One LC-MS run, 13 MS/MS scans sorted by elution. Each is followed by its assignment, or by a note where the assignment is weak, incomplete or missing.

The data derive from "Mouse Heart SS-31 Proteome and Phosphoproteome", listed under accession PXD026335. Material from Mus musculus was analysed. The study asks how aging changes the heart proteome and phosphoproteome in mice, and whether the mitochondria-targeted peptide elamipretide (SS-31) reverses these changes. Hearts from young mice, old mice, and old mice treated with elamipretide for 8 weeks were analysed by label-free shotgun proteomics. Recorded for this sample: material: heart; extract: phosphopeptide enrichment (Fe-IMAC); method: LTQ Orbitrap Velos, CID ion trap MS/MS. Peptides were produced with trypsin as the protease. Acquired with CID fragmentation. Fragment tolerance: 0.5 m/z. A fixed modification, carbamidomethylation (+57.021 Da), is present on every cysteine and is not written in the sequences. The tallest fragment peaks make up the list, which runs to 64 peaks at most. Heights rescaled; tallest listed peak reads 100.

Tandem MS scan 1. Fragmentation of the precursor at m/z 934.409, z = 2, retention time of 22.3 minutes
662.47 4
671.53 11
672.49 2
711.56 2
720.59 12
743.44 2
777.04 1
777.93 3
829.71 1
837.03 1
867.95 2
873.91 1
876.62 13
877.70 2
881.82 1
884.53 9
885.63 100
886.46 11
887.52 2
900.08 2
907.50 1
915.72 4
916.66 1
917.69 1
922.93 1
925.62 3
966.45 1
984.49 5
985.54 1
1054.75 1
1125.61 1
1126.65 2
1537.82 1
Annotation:
y7: 743.44
y10: 984.49
y14²⁺: 720.59
b8: 884.53
b13²⁺: 662.47
y14-H3PO4²⁺: 671.53
y14-H2O²⁺: 711.56
p-H3PO4²⁺: 885.63
p-H2O²⁺: 925.62
y10 13C: 985.54
Best hit: IAEDPSRDGPSPTSGSS(ph)K [outside chance] / IAEDPSRDGPSPTS(ph)GSSK [outside chance] / IAEDPSRDGPSPTSGS(ph)SK [outside chance] / IAEDPSRDGPSPT(ph)SGSSK [outside chance]
The doubt is over which residue is modified.

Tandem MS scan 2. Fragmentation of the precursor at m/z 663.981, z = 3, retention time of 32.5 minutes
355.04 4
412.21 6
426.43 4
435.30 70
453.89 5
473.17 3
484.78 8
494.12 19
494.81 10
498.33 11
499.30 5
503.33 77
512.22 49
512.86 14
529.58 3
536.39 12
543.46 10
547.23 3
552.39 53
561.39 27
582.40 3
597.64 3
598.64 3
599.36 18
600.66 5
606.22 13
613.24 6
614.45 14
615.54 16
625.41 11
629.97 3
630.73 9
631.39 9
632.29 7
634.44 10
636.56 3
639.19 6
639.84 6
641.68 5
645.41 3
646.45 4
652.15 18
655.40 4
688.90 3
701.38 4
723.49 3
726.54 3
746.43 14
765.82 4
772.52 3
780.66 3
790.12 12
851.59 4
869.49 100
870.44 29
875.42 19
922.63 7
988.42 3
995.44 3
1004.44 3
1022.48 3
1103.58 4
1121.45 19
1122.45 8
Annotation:
y6: 614.45
y7: 701.38
y8: 772.52
y9: 869.49
y9²⁺: 435.30
y10²⁺: 484.78
y13²⁺: 634.44
b6: 723.49
b9: 1022.48
b10: 1121.45
b10²⁺: 561.39
b12²⁺: 645.41
b13²⁺: 688.90
b14²⁺: 746.43
b15²⁺: 790.12
b18²⁺: 922.63
b9-H2O: 1004.44
b10-H2O²⁺: 552.39
b13-H3PO4²⁺: 639.84
b9²⁺ or b10-H3PO4²⁺: 512.22
b6-H3PO4 or y13-H2O²⁺: 625.41
p-H3PO4³⁺: 631.39
y9 13C: 870.44
b10 13C: 1122.45
Best hit: RSSQPS(ph)PTTVPASDSPPAK [favoured] / RSS(ph)QPSPTTVPASDSPPAK [outside chance] / RS(ph)SQPSPTTVPASDSPPAK [outside chance]
The doubt is over which residue is modified.

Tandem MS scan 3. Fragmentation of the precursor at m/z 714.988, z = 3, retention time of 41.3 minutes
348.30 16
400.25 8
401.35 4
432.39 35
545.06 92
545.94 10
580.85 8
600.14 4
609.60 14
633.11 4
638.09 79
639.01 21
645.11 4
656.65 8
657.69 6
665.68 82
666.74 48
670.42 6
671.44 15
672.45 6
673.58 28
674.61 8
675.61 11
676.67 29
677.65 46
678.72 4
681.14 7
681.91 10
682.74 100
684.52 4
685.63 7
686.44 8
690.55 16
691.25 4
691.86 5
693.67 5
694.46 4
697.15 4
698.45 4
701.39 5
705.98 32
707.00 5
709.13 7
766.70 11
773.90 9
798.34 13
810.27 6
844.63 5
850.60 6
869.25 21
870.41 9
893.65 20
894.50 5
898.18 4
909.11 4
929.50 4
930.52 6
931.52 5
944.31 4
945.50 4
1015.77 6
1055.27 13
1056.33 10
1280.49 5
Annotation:
y6²⁺: 348.30
y8²⁺: 432.39
y10²⁺: 545.06
y11²⁺: 609.60
y12²⁺: 638.09
y13²⁺: 673.58
y17²⁺: 893.65
y19²⁺: 1015.77
y19³⁺: 677.65
b7: 798.34
b8: 869.25
b10: 1055.27
b12: 1280.49
y17-H3PO4²⁺: 844.63
y18-H3PO4²⁺: 909.11
y15²⁺ or y7: 766.70
p-H3PO4³⁺: 682.74
b8 13C: 870.41
b10 13C: 1056.33
Best hit: (ac)-ADES(ph)SDAAGEPQPAPAPVRR [favoured] / (ac)-ADESS(ph)DAAGEPQPAPAPVRR [outside chance]
The doubt is over which residue is modified.

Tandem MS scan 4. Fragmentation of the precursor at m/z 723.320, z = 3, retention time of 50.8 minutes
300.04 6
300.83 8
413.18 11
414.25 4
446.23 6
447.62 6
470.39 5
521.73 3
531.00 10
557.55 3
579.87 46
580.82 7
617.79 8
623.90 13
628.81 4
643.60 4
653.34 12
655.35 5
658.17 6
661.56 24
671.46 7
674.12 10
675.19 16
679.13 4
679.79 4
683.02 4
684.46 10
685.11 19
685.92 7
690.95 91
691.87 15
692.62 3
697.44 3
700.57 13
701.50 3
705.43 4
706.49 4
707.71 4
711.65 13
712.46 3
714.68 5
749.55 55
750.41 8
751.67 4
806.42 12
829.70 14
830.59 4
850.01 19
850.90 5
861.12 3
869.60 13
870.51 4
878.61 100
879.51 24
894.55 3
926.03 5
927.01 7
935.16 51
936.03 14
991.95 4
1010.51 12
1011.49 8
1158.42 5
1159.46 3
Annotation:
y4: 446.23
y8: 894.55
y10: 1158.42
y10²⁺: 579.87
y13²⁺: 749.55
y14²⁺: 806.42
y15²⁺: 850.01
y16²⁺: 878.61
y17²⁺: 935.16
y17³⁺: 623.90
y18³⁺: 661.56
y19³⁺: 685.11
b3: 300.04
b4: 413.18
b5: 470.39
b7: 671.46
b10: 1010.51
y16-H3PO4²⁺: 829.70
y16-H2O²⁺: 869.60
b7-H2O: 653.34
y10-H3PO4²⁺ or y9²⁺: 531.00
y13-H3PO4²⁺ or y12²⁺: 700.57
p-H3PO4³⁺: 690.95
b4 13C: 414.25
b10 13C: 1011.49
y10 13C: 1159.46
Best hit: DALLGSNPNKPS(ph)PPSS(ph)PSSR [favoured] / DALLGSNPNKPS(ph)PPS(ph)SPSSR [outside chance]
The doubt is over which residue is modified.

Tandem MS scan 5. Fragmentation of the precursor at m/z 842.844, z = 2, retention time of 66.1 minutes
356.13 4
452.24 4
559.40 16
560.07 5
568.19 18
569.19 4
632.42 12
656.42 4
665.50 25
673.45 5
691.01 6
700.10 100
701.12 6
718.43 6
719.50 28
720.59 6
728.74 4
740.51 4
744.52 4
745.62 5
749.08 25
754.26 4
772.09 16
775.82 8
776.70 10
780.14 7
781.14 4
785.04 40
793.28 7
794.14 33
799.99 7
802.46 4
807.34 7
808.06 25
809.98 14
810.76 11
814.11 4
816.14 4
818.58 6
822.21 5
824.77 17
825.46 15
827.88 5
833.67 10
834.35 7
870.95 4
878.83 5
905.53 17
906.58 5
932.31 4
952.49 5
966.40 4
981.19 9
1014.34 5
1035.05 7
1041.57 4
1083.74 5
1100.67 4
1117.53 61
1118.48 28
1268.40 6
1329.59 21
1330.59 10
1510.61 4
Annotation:
y5: 632.42
y6: 719.50
y7: 905.53
y9: 1117.53
y9²⁺: 559.40
y11: 1329.59
y12²⁺: 749.08
b3: 356.13
b5: 568.19
b7: 780.14
b8: 966.40
b11: 1268.40
b13: 1510.61
y9-NH3: 1100.67
y12-H3PO4²⁺: 700.10
y11²⁺ or b6: 665.50
p-H3PO4²⁺: 794.14
p-H2O²⁺: 833.67
b5 13C: 569.19
y6 13C: 720.59
b7 13C: 781.14
y7 13C: 906.58
y9 13C: 1118.48
y11 13C: 1330.59
Best hit: STS(ph)PDPDWSSQLER [secure]
Modified residues: phosphorylation on S3
Elemental formula: C67H102N19O30P
Calculated mass: 1683.6778 Da
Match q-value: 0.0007

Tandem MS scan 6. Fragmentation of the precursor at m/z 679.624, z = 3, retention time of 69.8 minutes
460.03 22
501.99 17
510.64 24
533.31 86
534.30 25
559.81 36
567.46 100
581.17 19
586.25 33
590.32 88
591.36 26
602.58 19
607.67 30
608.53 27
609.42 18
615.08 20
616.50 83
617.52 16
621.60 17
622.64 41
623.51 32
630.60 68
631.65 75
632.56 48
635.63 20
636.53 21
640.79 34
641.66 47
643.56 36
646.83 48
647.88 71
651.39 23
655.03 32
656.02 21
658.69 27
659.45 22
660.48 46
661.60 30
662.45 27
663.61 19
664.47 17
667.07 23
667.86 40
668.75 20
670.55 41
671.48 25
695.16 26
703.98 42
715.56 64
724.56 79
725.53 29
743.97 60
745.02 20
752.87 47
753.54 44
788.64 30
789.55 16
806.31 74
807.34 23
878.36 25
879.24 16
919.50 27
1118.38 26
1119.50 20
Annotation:
y4: 533.31
y5: 590.32
y7: 806.31
y8: 919.50
y13²⁺: 788.64
b9: 1118.38
b9²⁺: 559.81
b10²⁺: 616.50
b12²⁺: 724.56
b13²⁺: 752.87
b10-H3PO4²⁺: 567.46
b13-H3PO4²⁺: 703.98
p-H3PO4³⁺: 646.83
y4 13C: 534.30
y5 13C: 591.36
y7 13C: 807.34
b9 13C: 1119.50
Best hit: TRFGSCES(ph)LLESGPCTR [uncertain] / TRFGS(ph)CESLLESGPCTR [outside chance] / T(ph)RFGSCESLLESGPCTR [outside chance]
The doubt is over which residue is modified.

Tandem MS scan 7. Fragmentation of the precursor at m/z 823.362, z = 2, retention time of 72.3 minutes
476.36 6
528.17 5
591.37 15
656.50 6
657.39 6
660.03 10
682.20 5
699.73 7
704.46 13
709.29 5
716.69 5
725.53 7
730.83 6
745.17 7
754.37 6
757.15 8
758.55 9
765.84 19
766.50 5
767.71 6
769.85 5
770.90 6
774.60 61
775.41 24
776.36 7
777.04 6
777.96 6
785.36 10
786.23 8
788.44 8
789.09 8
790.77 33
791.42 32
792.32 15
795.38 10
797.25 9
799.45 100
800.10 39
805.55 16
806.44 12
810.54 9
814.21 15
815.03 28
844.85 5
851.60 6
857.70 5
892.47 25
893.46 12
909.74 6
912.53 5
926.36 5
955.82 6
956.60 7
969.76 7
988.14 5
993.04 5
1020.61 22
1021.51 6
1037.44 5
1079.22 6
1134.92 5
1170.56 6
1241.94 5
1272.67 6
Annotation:
y4: 476.36
y5: 591.37
y6: 704.46
y7: 791.42
y8: 892.47
y9: 1020.61
b6: 754.37
b10: 1170.56
b6-H3PO4: 656.50
b9-H2O: 1037.44
b12-H3PO4: 1272.67
p-H3PO4²⁺: 774.60
y7 13C: 792.32
y8 13C: 893.46
y9 13C: 1021.51
Best hit: MVDS(ph)LQTSLDAETR [secure]
Modified residues: phosphorylation on S4
Elemental formula: C63H109N18O29PS
Calculated mass: 1644.7066 Da
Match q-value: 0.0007

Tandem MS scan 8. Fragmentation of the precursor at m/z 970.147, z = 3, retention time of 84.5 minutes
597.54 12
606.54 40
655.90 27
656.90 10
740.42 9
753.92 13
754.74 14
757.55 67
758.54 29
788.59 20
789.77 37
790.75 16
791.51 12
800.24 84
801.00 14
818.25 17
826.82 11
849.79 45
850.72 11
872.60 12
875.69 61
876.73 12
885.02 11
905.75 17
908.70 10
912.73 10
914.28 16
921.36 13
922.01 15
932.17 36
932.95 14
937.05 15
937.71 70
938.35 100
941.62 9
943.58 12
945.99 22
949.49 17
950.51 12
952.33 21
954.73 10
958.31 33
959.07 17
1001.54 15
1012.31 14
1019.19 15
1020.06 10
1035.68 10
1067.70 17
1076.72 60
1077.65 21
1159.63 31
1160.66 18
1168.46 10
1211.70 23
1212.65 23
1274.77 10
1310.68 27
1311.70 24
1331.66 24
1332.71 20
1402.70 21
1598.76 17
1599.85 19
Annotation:
y7: 757.55
y8: 872.60
y9: 1001.54
y11: 1159.63
y12: 1274.77
y13: 1331.66
y14: 1402.70
y16: 1598.76
y16²⁺: 800.24
y17²⁺: 849.79
y20²⁺: 1012.31
b11: 1211.70
b11²⁺: 606.54
b12: 1310.68
b14²⁺: 753.92
b15²⁺: 789.77
b17²⁺: 875.69
b20²⁺: 1019.19
b21²⁺: 1076.72
b19-H3PO4²⁺: 905.75
b21-H2O²⁺: 1067.70
y7-NH3 or b15-H3PO4²⁺: 740.42
b16²⁺ or b25-H3PO4³⁺: 818.25
b19²⁺ or y19-H2O²⁺: 954.73
p-H3PO4³⁺: 937.71
y7 13C: 758.54
y11 13C: 1160.66
b12 13C: 1311.70
y13 13C: 1332.71
y16 13C: 1599.85
Best hit: LGS(ph)PARHSPLDVPVAGDGTEDPSLTALR [favoured] / LGSPARHS(ph)PLDVPVAGDGTEDPSLTALR [outside chance]
The doubt is over which residue is modified.

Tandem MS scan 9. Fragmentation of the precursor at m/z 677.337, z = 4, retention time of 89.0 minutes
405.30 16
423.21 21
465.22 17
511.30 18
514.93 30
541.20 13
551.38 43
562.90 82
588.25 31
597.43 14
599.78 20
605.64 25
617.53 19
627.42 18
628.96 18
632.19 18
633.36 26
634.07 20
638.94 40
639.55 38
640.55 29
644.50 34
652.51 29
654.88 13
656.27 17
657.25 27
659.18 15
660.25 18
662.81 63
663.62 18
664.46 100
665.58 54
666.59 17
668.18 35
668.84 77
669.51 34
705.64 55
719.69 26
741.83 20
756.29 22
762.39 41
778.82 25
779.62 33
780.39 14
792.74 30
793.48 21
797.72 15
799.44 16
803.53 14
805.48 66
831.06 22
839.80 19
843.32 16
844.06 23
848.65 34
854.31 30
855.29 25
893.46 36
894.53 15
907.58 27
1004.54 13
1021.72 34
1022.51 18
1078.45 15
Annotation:
y3: 423.21
y4: 551.38
y5: 664.46
y6: 792.74
y7: 893.46
y8: 1021.72
b10²⁺: 514.93
b11²⁺: 588.25
b12²⁺: 632.19
b13²⁺: 705.64
b15³⁺: 562.90
b16²⁺: 907.58
b20³⁺: 762.39
b21³⁺: 805.48
y3-H2O: 405.30
y8-NH3: 1004.54
y5 13C: 665.58
y7 13C: 894.53
Best hit: KRIEGGSSNVFSM(ox)FEQTQIQEFK [secure]
Modified residues: oxidation on M13
Elemental formula: C118H184N32O39S
Calculated mass: 2705.3119 Da
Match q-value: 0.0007

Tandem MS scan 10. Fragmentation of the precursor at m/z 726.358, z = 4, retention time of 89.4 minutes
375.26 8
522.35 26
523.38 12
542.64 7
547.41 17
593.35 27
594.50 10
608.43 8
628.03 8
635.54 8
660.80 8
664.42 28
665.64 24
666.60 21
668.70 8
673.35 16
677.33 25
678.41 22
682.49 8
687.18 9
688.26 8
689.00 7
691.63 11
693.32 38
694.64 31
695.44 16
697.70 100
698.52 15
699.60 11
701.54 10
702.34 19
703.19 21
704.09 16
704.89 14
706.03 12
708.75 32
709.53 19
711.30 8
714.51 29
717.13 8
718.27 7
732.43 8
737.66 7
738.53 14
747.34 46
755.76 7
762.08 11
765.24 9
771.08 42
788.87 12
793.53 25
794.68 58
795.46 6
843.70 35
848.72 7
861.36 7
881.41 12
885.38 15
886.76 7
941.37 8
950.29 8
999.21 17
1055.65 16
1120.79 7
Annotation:
y3: 375.26
y4: 522.35
y5: 593.35
y6: 664.42
y7: 793.53
y14²⁺: 732.43
y19³⁺: 703.19
b18²⁺: 999.21
b19²⁺: 1055.65
b20³⁺: 747.34
b21³⁺: 771.08
b22³⁺: 794.68
b23³⁺: 843.70
b24³⁺: 881.41
b18-H3PO4²⁺: 950.29
p-H3PO4⁴⁺: 702.34
y4 13C: 523.38
y5 13C: 594.50
Best hit: KEKPELAEPS(ph)HLNGPSSDLEAAFLSR [uncertain] / KEKPELAEPSHLNGPS(ph)SDLEAAFLSR [outside chance] / KEKPELAEPSHLNGPSS(ph)DLEAAFLSR [outside chance]
The doubt is over which residue is modified.

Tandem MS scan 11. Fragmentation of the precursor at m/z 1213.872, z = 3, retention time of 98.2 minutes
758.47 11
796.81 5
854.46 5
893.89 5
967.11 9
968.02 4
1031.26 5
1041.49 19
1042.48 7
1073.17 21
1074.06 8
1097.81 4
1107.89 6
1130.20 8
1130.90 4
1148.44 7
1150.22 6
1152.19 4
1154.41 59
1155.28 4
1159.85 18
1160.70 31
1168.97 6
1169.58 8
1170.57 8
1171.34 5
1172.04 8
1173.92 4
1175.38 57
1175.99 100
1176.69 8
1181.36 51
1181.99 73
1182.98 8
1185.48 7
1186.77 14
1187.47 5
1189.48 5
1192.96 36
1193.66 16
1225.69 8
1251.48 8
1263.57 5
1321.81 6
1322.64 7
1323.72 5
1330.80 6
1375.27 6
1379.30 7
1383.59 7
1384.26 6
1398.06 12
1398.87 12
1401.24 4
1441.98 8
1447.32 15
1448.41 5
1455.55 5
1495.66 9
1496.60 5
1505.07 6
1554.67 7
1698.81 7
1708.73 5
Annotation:
y7: 758.47
y10: 1041.49
y11: 1170.57
y14: 1495.66
y16²⁺: 854.46
y21²⁺: 1130.20
y26²⁺: 1447.32
b10: 1225.69
b16²⁺: 967.11
b18²⁺: 1073.17
b20²⁺: 1152.19
y26-H3PO4²⁺: 1398.06
b21-H3PO4²⁺: 1186.77
p-H3PO4³⁺: 1181.36
y10 13C: 1042.48
y14 13C: 1496.60
Best hit: (ac)-M(ox)EDVTLHIVERPYSGFPDASS(ph)EGPEPTQGEAR [favoured] / (ac)-M(ox)EDVTLHIVERPYSGFPDAS(ph)SEGPEPTQGEAR [outside chance]
The doubt is over which residue is modified.

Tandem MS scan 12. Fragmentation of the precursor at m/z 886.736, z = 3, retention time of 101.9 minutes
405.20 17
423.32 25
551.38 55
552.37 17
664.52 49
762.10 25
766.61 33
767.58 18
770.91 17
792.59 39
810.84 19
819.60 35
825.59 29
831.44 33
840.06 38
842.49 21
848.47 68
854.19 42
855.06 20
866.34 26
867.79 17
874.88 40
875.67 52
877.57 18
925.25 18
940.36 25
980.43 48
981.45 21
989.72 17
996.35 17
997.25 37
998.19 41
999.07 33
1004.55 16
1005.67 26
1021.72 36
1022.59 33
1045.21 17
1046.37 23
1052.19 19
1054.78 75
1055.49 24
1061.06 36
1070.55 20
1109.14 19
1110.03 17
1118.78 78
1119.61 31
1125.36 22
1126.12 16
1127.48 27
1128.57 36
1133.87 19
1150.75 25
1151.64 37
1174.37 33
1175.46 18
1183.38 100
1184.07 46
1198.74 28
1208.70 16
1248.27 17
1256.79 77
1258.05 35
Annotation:
y3: 423.32
y4: 551.38
y5: 664.52
y6: 792.59
y8: 1021.72
y9: 1150.75
y12²⁺: 766.61
y13²⁺: 840.06
b9: 980.43
b10: 1127.48
b14²⁺: 819.60
b17²⁺: 998.19
b18²⁺: 1054.78
b19²⁺: 1118.78
b20²⁺: 1183.38
b21²⁺: 1256.79
b16-H2O²⁺: 925.25
b18-H3PO4²⁺: 1005.67
p-H3PO4³⁺: 854.19
y4 13C: 552.37
b9 13C: 981.45
Best hit: RIEGGSS(ph)NVFSM(ox)FEQTQIQEFK [uncertain] / RIEGGS(ph)SNVFSM(ox)FEQTQIQEFK [uncertain]
The doubt is over which residue is modified.

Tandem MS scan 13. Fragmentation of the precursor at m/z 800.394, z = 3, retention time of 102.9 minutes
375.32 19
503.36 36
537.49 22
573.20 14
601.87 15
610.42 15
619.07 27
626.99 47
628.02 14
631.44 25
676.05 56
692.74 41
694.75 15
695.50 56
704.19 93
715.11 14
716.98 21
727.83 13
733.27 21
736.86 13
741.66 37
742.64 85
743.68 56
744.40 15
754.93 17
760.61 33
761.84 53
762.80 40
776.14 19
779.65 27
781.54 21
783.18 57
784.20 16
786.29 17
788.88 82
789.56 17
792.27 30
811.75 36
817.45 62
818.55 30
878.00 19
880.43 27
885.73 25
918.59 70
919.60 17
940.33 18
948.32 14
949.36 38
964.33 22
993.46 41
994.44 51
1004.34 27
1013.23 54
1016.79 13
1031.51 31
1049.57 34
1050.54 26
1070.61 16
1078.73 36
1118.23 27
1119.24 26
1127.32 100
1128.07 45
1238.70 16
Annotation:
y3: 375.32
y4: 503.36
y5: 631.44
y7: 817.45
y8: 918.59
y9: 1049.57
y12²⁺: 704.19
y13²⁺: 760.61
b7: 880.43
b8: 993.46
b11²⁺: 676.05
b12²⁺: 741.66
b13²⁺: 792.27
b16²⁺: 949.36
b17²⁺: 1013.23
b18²⁺: 1070.61
b19²⁺: 1127.32
y18-H3PO4²⁺: 1016.79
b10-H2O²⁺: 610.42
b11-H3PO4²⁺: 626.99
b17-H3PO4²⁺: 964.33
b19-H2O²⁺: 1118.23
y7 13C: 818.55
y8 13C: 919.60
y9 13C: 1050.54
Best hit: RLSLS(ph)QDLPFLMTGEQQDLK [uncertain] / RLS(ph)LSQDLPFLMTGEQQDLK [uncertain]
The doubt is over which residue is modified.